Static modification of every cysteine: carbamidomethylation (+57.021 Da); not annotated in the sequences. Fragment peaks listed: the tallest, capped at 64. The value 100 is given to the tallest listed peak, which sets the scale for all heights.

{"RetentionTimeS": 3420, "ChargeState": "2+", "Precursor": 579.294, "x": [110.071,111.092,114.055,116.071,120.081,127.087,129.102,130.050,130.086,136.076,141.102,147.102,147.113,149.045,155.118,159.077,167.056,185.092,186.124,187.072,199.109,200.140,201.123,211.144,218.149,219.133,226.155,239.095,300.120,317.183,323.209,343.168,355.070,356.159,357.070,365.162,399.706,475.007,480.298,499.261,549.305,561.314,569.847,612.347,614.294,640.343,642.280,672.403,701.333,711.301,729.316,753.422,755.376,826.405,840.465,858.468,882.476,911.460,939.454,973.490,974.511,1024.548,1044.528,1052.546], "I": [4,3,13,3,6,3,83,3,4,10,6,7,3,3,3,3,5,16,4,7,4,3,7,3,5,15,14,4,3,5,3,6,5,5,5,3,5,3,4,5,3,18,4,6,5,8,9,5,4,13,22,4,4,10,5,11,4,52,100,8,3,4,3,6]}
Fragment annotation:
ion	m/z
y2 +LS	219.133
y6	672.403
y8 +GE	858.468
y9 +D	973.490
y10 +A	1044.528
b1 +(+42.01)-A	114.055
b2 +A	185.092
b3 +D	300.120
b6 +GER	642.280
b7 +S	729.316
b7++	365.162
b9 +PL	939.454
b10 +L	1052.546
y2-H2O	201.123
y8-H2O	840.465
b7-H2O	711.301
b7-H2O++	356.159
a9	911.460
a10	1024.548
Potential peptides:
1. (+42.01)-AADGERSPLLS, 99%
Mods: acetylation on the N-terminus | Molecular formula: C48H80N14O19 | Theoretical neutral mass: 1156.5724 Da | Bond coverage: 8 of 10 | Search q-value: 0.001 | Source protein: Type 1 phosphatidylinositol 4,5-bisphosphate 4-phosphatase (PIP4P1, Q86T03) | Residues: 2-12 | Protein's organism: Homo sapiens | Measured neutral mass: 1156.573 Da

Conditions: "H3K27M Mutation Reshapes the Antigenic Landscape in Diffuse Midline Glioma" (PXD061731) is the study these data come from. Material from Homo sapiens was analysed. Recorded for this sample: strain: BT245; material: cells; genotype: H3K27M knockout (mutant H3F3A allele disrupted); health: diffuse midline glioma, H3K27-altered; treatment: untreated; medium: tumour stem medium; extract: HLA class I immunoprecipitation (W6/32). Note that the peptides were measured with no protease digestion. Acquisition details: instrument Orbitrap Exploris 480, fragmentation HCD.